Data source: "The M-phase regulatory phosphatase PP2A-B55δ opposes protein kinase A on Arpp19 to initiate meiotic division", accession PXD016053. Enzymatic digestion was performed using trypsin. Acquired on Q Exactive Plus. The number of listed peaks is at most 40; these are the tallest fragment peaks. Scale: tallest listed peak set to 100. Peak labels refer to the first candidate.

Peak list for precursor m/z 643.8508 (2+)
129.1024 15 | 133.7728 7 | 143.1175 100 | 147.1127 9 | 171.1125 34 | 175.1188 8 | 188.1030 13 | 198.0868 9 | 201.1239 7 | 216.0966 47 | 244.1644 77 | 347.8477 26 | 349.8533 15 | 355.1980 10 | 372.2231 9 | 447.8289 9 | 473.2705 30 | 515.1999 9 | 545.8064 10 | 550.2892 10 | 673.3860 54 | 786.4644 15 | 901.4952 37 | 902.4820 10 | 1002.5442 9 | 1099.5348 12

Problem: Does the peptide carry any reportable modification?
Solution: No, none.

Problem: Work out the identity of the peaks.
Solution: 129.1024 = y1-H2O; 143.1175 = a2; 147.1127 = y1; 171.1125 = b2; 188.1030 = internal NT-CO; 198.0868 = internal NT-H2O; 201.1239 = internal LS; 216.0966 = internal NT; 244.1644 = y2; 355.1980 = y3-NH3; 372.2231 = y3; 473.2705 = y4; 550.2892 = y10-NH3++; 673.3860 = y6; 786.4644 = y7; 901.4952 = y8; 1002.5442 = y9

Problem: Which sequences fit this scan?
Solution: GLNTDLSITQPK [99%]

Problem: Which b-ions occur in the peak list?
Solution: b2.